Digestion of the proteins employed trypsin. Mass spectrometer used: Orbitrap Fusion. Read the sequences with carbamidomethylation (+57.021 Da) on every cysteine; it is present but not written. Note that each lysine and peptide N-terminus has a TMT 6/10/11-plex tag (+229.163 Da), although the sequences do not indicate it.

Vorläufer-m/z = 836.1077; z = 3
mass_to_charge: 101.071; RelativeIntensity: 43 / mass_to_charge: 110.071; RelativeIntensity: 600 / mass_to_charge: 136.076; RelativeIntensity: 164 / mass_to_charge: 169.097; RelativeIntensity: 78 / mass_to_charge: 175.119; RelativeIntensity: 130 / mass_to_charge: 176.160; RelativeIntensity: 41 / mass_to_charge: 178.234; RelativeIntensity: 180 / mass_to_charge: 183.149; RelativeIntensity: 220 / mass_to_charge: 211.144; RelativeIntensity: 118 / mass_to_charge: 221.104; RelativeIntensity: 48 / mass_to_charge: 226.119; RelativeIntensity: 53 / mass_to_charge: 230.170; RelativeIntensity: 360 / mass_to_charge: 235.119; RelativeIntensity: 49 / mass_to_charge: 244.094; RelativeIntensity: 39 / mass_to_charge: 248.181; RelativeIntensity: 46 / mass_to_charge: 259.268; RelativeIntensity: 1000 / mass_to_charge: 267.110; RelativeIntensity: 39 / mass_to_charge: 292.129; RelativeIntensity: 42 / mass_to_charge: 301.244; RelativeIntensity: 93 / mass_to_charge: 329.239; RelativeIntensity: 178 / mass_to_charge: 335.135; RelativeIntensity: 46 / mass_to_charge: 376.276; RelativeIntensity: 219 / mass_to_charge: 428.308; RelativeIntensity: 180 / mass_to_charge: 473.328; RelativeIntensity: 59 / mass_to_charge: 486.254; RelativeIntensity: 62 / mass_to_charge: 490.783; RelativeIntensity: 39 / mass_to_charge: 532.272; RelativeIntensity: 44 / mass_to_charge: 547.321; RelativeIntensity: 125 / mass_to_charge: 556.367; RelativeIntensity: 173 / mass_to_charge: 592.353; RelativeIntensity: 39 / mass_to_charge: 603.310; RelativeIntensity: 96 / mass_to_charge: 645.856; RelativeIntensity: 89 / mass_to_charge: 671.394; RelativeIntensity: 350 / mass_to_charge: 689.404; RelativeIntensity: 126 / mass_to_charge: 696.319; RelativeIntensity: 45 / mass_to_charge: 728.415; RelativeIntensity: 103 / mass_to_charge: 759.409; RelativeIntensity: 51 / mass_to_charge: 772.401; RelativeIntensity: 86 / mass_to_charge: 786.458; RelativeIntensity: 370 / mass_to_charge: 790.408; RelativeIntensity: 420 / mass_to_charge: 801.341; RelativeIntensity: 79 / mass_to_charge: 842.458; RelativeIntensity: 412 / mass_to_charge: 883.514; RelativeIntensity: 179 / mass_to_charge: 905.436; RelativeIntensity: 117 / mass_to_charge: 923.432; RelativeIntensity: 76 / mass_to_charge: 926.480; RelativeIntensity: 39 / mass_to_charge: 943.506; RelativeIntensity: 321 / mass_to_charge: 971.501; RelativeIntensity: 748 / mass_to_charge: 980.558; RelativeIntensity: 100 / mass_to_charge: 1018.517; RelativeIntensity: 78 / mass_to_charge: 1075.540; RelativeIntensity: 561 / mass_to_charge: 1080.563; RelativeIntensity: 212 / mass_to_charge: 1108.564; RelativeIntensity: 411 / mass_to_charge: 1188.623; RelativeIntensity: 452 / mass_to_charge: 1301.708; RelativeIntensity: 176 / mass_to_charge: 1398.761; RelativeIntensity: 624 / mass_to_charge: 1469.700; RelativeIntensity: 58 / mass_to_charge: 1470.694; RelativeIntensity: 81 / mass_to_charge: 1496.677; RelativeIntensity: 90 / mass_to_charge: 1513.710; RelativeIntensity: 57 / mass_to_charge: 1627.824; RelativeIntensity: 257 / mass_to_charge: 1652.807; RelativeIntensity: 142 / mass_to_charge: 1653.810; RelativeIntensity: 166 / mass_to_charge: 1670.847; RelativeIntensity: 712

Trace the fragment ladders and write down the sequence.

In neutral form, the 3+ precursor at m/z 836.1077 has a mass of 2505.301 Da.

Start at 19.018 (water plus a proton) and follow the y series from the C-terminus:
y1 175.119: +156.101 = R
y? 547.321: +372.202 = an unread stretch
y? 790.408: +243.087 = a gap (could be D + Q, or E + N, or G + W, in either order)
y? 905.436: +115.028 = D
y? 1018.517: +113.081 = L/I
y? 1075.540: +57.023 = G
y? 1188.623: +113.083 = L/I
y? 1301.708: +113.085 = L/I
y? 1398.761: +97.053 = P
Interval from the last y ion to the full peptide (MH+): 1107.55 = an unread stretch

b series | from N-terminus | start H+ (1.007):
b1 329.239: +328.232 = V with the terminal +229.16
b2 428.308: +99.069 = V
b3 556.367: +128.059 = Q
b4 671.394: +115.027 = D
b5 728.415: +57.021 = G
b6 842.458: +114.043 = N
b7 971.501: +129.043 = E
b8 1108.564: +137.063 = H

Combined: VVQDGNEHPLLGLD[243.087 Da][372.202 Da]R. These steps give only the mass of each gap. I and L are not distinguished.

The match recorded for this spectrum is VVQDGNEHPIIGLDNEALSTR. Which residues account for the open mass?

243.087 = NE (calculated 243.086)
372.202 = ALST (calculated 372.201)
Whole peptide: calculated 2505.303 Da, measured 2505.301.

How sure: 99%
Matched peaks: [(101.071, "imm. Q"), (110.071, "imm. H"), (175.119, "y1"), (183.149, "int(PI-CO)"), (211.144, "int(PI)"), (230.170, "cleaved tag"), (235.119, "int(HP)"), (244.094, "int(QD)"), (267.110, "int(EH)"), (301.244, "a1"), (329.239, "b1"), (428.308, "b2"), (547.321, "y5"), (556.367, "b3"), (603.310, "b9^2"), (671.394, "b4"), (728.415, "b5"), (759.409, "y14-H2O^2"), (772.401, "y7-H2O"), (790.408, "y7"), (842.458, "b6"), (905.436, "y8"), (943.506, "a7"), (971.501, "b7"), (1018.517, "y9"), (1075.540, "y10"), (1080.563, "a8"), (1108.564, "b8"), (1188.623, "y11"), (1301.708, "y12"), (1398.761, "y13")]